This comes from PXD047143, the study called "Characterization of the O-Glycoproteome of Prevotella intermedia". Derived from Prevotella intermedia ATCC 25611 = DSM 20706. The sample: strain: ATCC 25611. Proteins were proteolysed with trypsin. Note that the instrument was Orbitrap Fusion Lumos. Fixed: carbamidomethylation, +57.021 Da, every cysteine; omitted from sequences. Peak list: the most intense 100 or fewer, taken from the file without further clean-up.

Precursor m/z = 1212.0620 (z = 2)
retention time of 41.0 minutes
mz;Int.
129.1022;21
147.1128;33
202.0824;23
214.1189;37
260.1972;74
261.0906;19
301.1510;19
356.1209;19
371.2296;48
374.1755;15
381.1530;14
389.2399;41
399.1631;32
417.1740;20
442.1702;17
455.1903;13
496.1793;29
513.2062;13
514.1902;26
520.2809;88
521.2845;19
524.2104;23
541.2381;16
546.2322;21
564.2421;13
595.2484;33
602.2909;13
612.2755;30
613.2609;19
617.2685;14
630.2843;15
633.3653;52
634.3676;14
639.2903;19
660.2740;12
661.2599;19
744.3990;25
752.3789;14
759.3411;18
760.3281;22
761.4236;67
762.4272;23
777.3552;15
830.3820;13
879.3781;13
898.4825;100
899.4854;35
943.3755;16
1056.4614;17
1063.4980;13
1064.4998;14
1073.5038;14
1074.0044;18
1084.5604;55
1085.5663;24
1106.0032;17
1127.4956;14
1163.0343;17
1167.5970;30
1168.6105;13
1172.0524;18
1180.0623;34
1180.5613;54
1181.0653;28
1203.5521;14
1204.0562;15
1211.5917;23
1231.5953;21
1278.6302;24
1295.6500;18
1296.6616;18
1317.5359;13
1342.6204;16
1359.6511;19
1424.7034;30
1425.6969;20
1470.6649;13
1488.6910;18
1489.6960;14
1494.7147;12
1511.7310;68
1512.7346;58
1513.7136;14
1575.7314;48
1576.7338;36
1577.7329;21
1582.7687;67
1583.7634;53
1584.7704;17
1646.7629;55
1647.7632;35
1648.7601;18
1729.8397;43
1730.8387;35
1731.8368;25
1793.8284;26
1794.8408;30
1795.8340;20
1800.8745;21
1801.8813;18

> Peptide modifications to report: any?
Yes - oxidation on M14.

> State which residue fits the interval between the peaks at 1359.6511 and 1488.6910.
Spacing 129.0399 -> glutamate (E), residue mass 129.0426.

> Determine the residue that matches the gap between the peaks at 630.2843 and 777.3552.
Peak-to-peak difference 147.0709; matches phenylalanine (F), residue mass 147.0684.

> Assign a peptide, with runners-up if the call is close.
VNSGGGSAFASEQM[Oxidation]WHQIMELK (0.99)

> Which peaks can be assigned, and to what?
129.1022 -> y(1)-H2O | 147.1128 -> y(1) | 202.0824 -> int(NS) | 214.1189 -> b(2) | 260.1972 -> y(2) | 261.0906 -> int(ME) | 301.1510 -> b(3) | 371.2296 -> y(3)-H2O | 374.1755 -> int(IME) | 389.2399 -> y(3) | 455.1903 -> b(6)-NH3 | 520.2809 -> y(4) | 521.2845 -> y(4) isotope | 541.2381 -> b(7)-H2O | 602.2909 -> a(8) | 612.2755 -> b(8)-H2O | 613.2609 -> b(8)-NH3 | 630.2843 -> b(8) | 633.3653 -> y(5) | 634.3676 -> y(5) isotope | 744.3990 -> y(6)-NH3 | 759.3411 -> b(9)-H2O | 760.3281 -> b(9)-NH3 | 761.4236 -> y(6) | 762.4272 -> y(6) isotope | 777.3552 -> b(9) | 830.3820 -> b(10)-H2O | 898.4825 -> y(7) | 899.4854 -> y(7) isotope | 1084.5604 -> y(8) | 1085.5663 -> y(8) isotope | 1167.5970 -> y(9)-CH4SO | 1168.6105 -> y(9)-CH4SO isotope | 1180.0623 -> prec-CH4SO 2+ | 1180.5613 -> prec-CH4SO 2+ isotope | 1181.0653 -> prec-CH4SO 2+ 2nd isotope | 1203.5521 -> prec-NH3 2+ | 1204.0562 -> prec-NH3 2+ isotope | 1231.5953 -> y(9) | 1295.6500 -> y(10)-CH4SO | 1296.6616 -> y(10)-CH4SO isotope | 1342.6204 -> y(10)-NH3 | 1359.6511 -> y(10) | 1424.7034 -> y(11)-CH4SO | 1425.6969 -> y(11)-CH4SO isotope | 1488.6910 -> y(11) | 1489.6960 -> y(11) isotope | 1511.7310 -> y(12)-CH4SO | 1512.7346 -> y(12)-CH4SO isotope | 1575.7314 -> y(12) | 1576.7338 -> y(12) isotope | 1577.7329 -> y(12) 2nd isotope | 1582.7687 -> y(13)-CH4SO | 1583.7634 -> y(13)-CH4SO isotope | 1584.7704 -> y(13)-CH4SO 2nd isotope | 1646.7629 -> y(13) | 1647.7632 -> y(13) isotope | 1648.7601 -> y(13) 2nd isotope | 1729.8397 -> y(14)-CH4SO | 1730.8387 -> y(14)-CH4SO isotope | 1731.8368 -> y(14)-CH4SO 2nd isotope | 1793.8284 -> y(14) | 1794.8408 -> y(14) isotope | 1795.8340 -> y(14) 2nd isotope | 1800.8745 -> y(15)-CH4SO | 1801.8813 -> y(15)-CH4SO isotope

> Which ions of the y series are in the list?
y1, y2, y3, y4, y5, y6, y7, y8, y9, y10, y11, y12, y13 and y14.

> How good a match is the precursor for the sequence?
The m/z calculates to 1212.0596, so the error is +2.0 ppm.

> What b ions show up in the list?
b2, b3, b8 and b9.